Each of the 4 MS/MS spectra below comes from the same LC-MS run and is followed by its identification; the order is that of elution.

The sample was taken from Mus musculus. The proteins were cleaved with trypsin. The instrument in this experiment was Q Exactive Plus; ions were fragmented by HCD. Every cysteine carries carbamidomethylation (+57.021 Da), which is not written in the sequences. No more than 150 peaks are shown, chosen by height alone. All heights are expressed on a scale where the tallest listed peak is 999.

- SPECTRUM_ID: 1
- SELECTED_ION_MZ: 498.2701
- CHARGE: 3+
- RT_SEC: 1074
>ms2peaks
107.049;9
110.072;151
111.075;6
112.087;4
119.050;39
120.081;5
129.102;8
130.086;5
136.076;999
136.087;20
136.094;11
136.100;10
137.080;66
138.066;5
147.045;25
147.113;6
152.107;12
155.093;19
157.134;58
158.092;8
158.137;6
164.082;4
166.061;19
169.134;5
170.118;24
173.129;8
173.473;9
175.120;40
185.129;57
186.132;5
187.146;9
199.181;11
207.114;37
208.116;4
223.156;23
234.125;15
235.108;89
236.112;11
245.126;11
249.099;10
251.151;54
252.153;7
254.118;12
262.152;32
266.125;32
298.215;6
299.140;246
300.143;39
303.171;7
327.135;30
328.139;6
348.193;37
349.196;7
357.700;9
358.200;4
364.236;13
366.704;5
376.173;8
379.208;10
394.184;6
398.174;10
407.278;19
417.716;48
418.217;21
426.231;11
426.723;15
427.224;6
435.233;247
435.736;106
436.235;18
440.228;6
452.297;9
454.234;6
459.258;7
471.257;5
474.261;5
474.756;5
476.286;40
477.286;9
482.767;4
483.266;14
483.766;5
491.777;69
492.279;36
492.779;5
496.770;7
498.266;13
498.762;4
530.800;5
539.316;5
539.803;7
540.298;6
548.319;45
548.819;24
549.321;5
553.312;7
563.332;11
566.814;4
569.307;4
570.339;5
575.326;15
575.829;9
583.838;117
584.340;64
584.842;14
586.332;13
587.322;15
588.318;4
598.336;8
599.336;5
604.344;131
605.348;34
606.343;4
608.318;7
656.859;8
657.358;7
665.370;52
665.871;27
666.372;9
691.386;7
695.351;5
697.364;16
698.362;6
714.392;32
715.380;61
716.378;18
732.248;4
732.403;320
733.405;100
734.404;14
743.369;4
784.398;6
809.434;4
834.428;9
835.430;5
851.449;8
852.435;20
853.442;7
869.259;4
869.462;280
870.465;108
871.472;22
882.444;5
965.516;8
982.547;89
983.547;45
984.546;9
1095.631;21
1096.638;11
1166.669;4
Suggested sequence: YYALLHQQK(hib)SR
Match probability: 90%
Runners-up: none
Matched intensity: 87%; Residues whose order the peaks leave open: none
Identified fragments: imm. H (110.072); imm. H isotope (111.075); imm. R-NH3 (112.087); imm. Y (136.076); int AL-CO (157.134); y1-NH3 (158.092); int AL-CO isotope (158.137); y1 (175.120); int AL (185.129); int AL isotope (186.132); int YA-CO (207.114); int YA-CO isotope (208.116); int LH-CO (223.156); int YA (235.108); int YA isotope (236.112); y2-NH3 (245.126); int LH (251.151); int LH isotope (252.153); y2 (262.152); int HQ (266.125); int ALL (298.215); a2 (299.140); a2 isotope (300.143); b2 (327.135); b2 isotope (328.139); int YAL (348.193); int YAL isotope (349.196); y5-H2O++ (357.700); y5-H2O++ isotope (358.200); int LLH (364.236); y5++ (366.704); int LHQ (379.208); int HQQ (394.184); b3 (398.174); y6-H2O++ (426.231); y6-NH3++ (426.723); y6-NH3++ isotope (427.224); y6++ (435.233); y6++ isotope (435.736); y6++ 2nd isotope (436.235); y3-NH3 (459.258); int QQK(hib) (471.257); y3 (476.286); y3 isotope (477.286); y7-H2O++ (482.767); y7-NH3++ (483.266); y7-NH3++ isotope (483.766); y7++ (491.777); y7++ isotope (492.279); y7++ 2nd isotope (492.779); y8-H2O++ (539.316); y8-NH3++ (539.803); y8++ (548.319); y8++ isotope (548.819); y8++ 2nd isotope (549.321); y9-NH3++ (575.326); y9-NH3++ isotope (575.829); y9++ (583.838); y9++ isotope (584.340); y9++ 2nd isotope (584.842); y4-H2O (586.332); y4-NH3 (587.322); y4 (604.344); y4 isotope (605.348); int HQQK(hib) (608.318); y10-NH3++ (656.859); y10-NH3++ isotope (657.358); y10++ (665.370); y10++ isotope (665.871); y10++ 2nd isotope (666.372); y5-H2O (714.392); y5-NH3 (715.380); y5-NH3 isotope (716.378); y5 (732.403); y5 isotope (733.405); y5 2nd isotope (734.404); y6-H2O (851.449); y6-NH3 (852.435); y6-NH3 isotope (853.442); y6 (869.462); y6 isotope (870.465); y6 2nd isotope (871.472); y7-NH3 (965.516); y7 (982.547); y7 isotope (983.547); y7 2nd isotope (984.546); y8 (1095.631); y8 isotope (1096.638); y9 (1166.669)

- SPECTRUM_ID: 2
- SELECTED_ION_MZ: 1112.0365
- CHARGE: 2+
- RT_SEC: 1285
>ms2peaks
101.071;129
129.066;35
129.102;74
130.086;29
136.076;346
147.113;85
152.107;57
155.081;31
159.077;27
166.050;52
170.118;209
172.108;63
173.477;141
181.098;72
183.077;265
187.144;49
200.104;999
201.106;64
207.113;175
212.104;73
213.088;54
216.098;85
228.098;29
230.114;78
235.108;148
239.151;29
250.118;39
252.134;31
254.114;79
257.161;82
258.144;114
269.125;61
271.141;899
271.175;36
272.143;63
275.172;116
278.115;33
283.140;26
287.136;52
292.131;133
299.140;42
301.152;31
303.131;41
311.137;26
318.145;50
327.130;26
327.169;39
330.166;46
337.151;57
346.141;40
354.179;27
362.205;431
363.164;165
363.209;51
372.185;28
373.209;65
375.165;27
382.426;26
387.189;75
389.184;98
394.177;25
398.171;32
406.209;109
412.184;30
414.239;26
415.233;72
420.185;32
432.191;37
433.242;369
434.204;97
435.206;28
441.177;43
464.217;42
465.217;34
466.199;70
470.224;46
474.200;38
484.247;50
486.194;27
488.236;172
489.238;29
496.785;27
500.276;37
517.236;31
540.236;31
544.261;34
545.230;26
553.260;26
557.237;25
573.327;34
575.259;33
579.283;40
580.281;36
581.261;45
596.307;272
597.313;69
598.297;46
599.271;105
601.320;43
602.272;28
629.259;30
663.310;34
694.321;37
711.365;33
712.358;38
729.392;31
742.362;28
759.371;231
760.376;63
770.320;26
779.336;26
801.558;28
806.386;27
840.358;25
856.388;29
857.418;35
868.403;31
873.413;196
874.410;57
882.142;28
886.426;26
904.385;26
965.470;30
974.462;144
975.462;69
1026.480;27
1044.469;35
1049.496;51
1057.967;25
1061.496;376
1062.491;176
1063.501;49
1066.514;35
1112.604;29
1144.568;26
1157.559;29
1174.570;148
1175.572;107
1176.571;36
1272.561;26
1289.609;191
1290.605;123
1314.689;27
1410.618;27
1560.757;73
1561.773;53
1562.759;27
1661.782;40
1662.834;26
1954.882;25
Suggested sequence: AQAYQTGK(hib)DISTNYYASQK
Match probability: 90%
Runners-up: none
Matched intensity: 73%; Protein match: Endoplasmin (Hsp90b1, P08113); Organism: Mus musculus; Residues whose order the peaks leave open: A1-Q2, Q5-T6, G7-K8
Identified fragments: imm. Q (101.071); y1-H2O (129.102); y1-NH3 (130.086); imm. Y (136.076); y1 (147.113); int TG (159.077); a2 (172.108); b2-NH3 (183.077); b2 (200.104); b2 isotope (201.106); int AY-CO (207.113); int QT-H2O (212.104); int TN (216.098); int QT (230.114); int AY (235.108); int NY-CO (250.118); b3-NH3 (254.114); y2-H2O (257.161); y2-NH3 (258.144); int QTG-H2O (269.125); b3 (271.141); b3 isotope (272.143); y2 (275.172); int NY (278.115); int QTG (287.136); int YQ (292.131); int STN (303.131); int K(hib)D (330.166); y3 (362.205); y3 isotope (363.209); int TGK(hib) (373.209); int GK(hib)D (387.189); int YYA (398.171); a4 (406.209); y4-H2O (415.233); y4 (433.242); b4 (434.204); b4 isotope (435.206); int NYY (441.177); int AYQT (464.217); int TGK(hib)D (488.236); int TGK(hib)D isotope (489.238); int GK(hib)DI (500.276); b5-NH3 (545.230); y5-NH3 (579.283); y5 (596.307); y5 isotope (597.313); b6 (663.310); y6 (759.371); y6 isotope (760.376); y7-NH3 (856.388); y7 (873.413); y7 isotope (874.410); y15-H2O++ (886.426); y8 (974.462); y8 isotope (975.462); y9-NH3 (1044.469); b9 (1049.496); y9 (1061.496); y9 isotope (1062.491); y9 2nd isotope (1063.501); b10-H2O (1144.568); y10-NH3 (1157.559); y10 (1174.570); y10 isotope (1175.572); y10 2nd isotope (1176.571); y11 (1289.609); y11 isotope (1290.605); y13 (1560.757); y13 isotope (1561.773)

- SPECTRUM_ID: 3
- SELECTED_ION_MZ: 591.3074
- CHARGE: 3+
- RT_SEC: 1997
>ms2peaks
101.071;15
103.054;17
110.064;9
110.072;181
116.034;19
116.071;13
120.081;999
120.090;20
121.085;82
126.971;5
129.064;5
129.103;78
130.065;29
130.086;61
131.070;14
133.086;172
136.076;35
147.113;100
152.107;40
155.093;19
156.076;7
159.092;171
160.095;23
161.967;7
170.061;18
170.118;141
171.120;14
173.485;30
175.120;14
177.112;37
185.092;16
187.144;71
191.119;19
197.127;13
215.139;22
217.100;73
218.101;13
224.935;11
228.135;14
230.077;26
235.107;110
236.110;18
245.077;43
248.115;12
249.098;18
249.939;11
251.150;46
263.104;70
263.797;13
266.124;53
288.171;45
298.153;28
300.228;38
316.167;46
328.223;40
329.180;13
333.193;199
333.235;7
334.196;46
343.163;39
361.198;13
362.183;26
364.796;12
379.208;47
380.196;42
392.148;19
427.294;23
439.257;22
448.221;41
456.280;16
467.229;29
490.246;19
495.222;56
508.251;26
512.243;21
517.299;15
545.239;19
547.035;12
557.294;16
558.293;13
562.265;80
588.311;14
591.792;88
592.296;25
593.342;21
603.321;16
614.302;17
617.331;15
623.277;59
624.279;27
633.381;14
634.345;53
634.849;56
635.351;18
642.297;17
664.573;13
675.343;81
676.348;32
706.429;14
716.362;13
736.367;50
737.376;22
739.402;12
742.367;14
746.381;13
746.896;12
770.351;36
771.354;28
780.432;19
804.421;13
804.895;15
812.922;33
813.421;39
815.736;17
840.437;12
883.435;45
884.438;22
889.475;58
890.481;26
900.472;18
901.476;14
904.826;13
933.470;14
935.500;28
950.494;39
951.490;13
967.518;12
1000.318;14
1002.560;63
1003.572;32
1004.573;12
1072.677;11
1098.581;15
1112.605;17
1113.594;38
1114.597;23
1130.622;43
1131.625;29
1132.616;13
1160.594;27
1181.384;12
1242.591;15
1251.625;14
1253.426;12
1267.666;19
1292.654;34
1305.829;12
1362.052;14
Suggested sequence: FDELHQLK(hib)LNDWK
Match probability: 90%
Runners-up: none
Matched intensity: 65%; Protein match: Disks large-associated protein 2 (Dlgap2, Q8BJ42); Organism: Mus musculus; Residues whose order the peaks leave open: none
Identified fragments: imm. Q (101.071); imm. H (110.072); imm. F (120.081); imm. F isotope (121.085); y1-H2O (129.103); y1-NH3 (130.086); y1 (147.113); imm. W (159.092); imm. W isotope (160.095); int LN (228.135); int ND (230.077); a2 (235.107); a2 isotope (236.110); int DE (245.077); int LH (251.150); b2 (263.104); int HQ (266.124); int LK(hib)-CO (300.228); y2-NH3 (316.167); int LK(hib) (328.223); y2 (333.193); y2 isotope (334.196); int LND (343.163); int ELH-H2O (362.183); int LHQ (379.208); int ELH (380.196); b3 (392.148); y3 (448.221); int QLK(hib) (456.280); int DELH (495.222); int ELHQ (508.251); y4-NH3 (545.239); y8-NH3++ (557.294); y4 (562.265); int HQLK(hib) (593.342); y9++ (634.345); y9++ isotope (634.849); y9++ 2nd isotope (635.351); b5 (642.297); y5 (675.343); y5 isotope (676.348); y11-NH3++ (746.896); b6 (770.351); b6 isotope (771.354); y12-NH3++ (804.421); b12-NH3++ (804.895); y12++ (812.922); y12++ isotope (813.421); b7 (883.435); b7 isotope (884.438); y6 (889.475); y6 isotope (890.481); y7 (1002.560); y7 isotope (1003.572); y7 2nd isotope (1004.573); y8-H2O (1112.605); y8-NH3 (1113.594); y8-NH3 isotope (1114.597); y8 (1130.622); y8 isotope (1131.625); y9 (1267.666)

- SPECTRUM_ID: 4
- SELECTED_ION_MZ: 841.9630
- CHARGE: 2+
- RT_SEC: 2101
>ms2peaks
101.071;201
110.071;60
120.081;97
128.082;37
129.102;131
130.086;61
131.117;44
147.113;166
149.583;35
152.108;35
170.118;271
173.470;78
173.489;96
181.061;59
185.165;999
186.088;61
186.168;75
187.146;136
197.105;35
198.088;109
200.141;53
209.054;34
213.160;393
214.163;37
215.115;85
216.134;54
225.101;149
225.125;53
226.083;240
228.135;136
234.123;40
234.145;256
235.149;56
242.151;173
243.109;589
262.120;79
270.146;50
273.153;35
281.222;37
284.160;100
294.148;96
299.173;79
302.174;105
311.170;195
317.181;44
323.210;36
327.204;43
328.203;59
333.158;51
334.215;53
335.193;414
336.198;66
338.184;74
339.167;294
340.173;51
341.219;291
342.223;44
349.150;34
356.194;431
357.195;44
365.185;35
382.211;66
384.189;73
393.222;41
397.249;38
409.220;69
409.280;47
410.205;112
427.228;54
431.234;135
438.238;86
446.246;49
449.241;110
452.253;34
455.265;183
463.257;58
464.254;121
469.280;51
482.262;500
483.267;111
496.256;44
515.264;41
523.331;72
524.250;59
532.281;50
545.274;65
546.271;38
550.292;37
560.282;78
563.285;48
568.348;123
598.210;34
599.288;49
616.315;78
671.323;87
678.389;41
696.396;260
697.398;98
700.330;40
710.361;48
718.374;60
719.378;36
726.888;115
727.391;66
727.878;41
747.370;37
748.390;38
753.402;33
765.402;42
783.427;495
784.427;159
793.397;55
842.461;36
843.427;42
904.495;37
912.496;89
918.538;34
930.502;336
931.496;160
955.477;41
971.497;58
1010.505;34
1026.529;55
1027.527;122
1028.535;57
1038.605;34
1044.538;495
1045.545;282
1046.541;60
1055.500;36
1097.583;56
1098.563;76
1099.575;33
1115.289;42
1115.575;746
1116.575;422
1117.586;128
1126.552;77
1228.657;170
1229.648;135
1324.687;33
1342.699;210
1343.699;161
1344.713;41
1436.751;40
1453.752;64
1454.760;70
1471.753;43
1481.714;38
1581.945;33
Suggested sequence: VIQNLANFSK(hib)FTSK
Match probability: 90%
Runners-up: none
Matched intensity: 65%; Protein match: Ras/Rap GTPase-activating protein SynGAP (Syngap1, F6SEU4); Organism: Mus musculus; Residues whose order the peaks leave open: V1-I2
Identified fragments: imm. Q (101.071); imm. F (120.081); y1-H2O (129.102); y1-NH3 (130.086); y1 (147.113); a2 (185.165); int AN (186.088); a2 isotope (186.168); int NL-CO (200.141); b2 (213.160); b2 isotope (214.163); int QN-CO (215.115); y2-H2O (216.134); int NL (228.135); int NF-CO (234.123); y2 (234.145); y2 isotope (235.149); int IQ (242.151); int QN (243.109); int NF (262.120); int SK(hib)-H2O (284.160); int NLA (299.173); int SK(hib) (302.174); y3-H2O (317.181); b3-H2O (323.210); int ANF (333.158); y3 (335.193); y3 isotope (336.198); b3 (341.219); b3 isotope (342.223); int NFS (349.150); int IQN (356.194); int IQN isotope (357.195); int QNLA (427.228); b4-NH3 (438.238); int FSK(hib) (449.241); b4 (455.265); int K(hib)FT (463.257); y4-H2O (464.254); int IQNL (469.280); y4 (482.262); y4 isotope (483.267); int SK(hib)FT (550.292); int NFSK(hib) (563.285); b5 (568.348); y5-H2O (678.389); y5 (696.396); y5 isotope (697.398); y6 (783.427); y6 isotope (784.427); y7 (930.502); y8-H2O (1026.529); y8 (1044.538); y8 isotope (1045.545); y8 2nd isotope (1046.541); y9 (1115.575); y9 isotope (1116.575); y9 2nd isotope (1117.586); y10 (1228.657); y11-H2O (1324.687); y11 (1342.699); y11 isotope (1343.699); y11 2nd isotope (1344.713)